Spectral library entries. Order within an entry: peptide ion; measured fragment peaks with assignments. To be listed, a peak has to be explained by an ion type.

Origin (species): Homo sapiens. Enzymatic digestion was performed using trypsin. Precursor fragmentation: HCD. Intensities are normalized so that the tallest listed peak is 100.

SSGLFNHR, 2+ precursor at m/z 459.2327
[830.428, 7] y7
[743.396, 65] y6
[726.369, 5] y6-17
[686.374, 15] y5
[573.290, 100] y4
[556.263, 5] y4-17
[450.227, 8] precursor-18^2
[426.221, 35] y3
[415.717, 31] y7^2
[372.201, 32] y6^2
[345.177, 6] b4
[343.691, 12] y5^2
[317.182, 13] a4
[312.178, 12] y2
[287.149, 7] y4^2
[232.093, 21] b3
[214.082, 25] b3-18
[175.119, 22] y1
[175.072, 21] b2
[157.061, 9] b2-18
[147.077, 29] a2
[120.081, 18] F immonium
[110.072, 47] H immonium
Estimated probability: 0.99

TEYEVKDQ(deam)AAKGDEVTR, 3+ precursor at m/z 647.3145
[1190.585, 14] y11
[875.459, 20] y8
[855.423, 100] y15^2
[804.431, 14] y7
[773.894, 28] y14^2
[764.891, 7] y14-18^2
[709.374, 40] y13^2
[676.331, 64] y6
[659.838, 43] y12^2
[641.647, 13] precursor-17^3
[641.312, 6] precursor-18^3
[619.308, 13] y5
[595.791, 14] y11^2
[570.955, 47] y15^3 M+1
[570.620, 40] y15^3
[538.275, 17] y10^2
[529.274, 7] y10-18^2
[523.203, 13] b4
[504.281, 12] y4
[402.717, 17] y7^2
[394.161, 13] b3
[293.114, 17] int(EY)
[231.099, 59] b2
[203.104, 54] a2
[186.125, 20] int(KG)
[136.077, 14] Y immonium
Estimated probability: 0.99